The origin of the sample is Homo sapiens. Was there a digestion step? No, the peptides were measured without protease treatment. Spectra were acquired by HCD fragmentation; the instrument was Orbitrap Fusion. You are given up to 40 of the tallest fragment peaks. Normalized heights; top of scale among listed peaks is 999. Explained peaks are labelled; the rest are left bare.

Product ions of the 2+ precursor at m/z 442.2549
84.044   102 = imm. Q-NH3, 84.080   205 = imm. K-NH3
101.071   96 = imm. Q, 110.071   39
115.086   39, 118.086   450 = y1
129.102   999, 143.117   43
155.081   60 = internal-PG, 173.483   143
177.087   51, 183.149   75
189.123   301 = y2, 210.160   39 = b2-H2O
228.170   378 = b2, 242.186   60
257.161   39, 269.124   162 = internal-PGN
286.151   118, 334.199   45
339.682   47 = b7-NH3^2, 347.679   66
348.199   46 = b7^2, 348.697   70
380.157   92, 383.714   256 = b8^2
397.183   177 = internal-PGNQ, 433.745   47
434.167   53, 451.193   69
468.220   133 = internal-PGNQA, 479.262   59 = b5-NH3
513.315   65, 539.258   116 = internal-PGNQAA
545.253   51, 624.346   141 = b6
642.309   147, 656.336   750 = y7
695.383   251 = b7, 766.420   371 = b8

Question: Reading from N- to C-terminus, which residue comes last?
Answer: Valine, i.e. V.

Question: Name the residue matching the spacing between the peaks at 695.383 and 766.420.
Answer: It works out to 71.037, which fits alanine (A) (residue mass 71.037).

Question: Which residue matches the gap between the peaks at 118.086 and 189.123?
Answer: Spacing 71.037 -> alanine (A), residue mass 71.037.

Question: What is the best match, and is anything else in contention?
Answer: KVPGNQAAV (confidence 99%)

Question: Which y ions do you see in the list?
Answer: y1, y2 and y7.

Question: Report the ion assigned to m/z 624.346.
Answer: m/z 624.346 is assigned as b6, that is, the first 6 residues (KVPGNQ), charge 1+.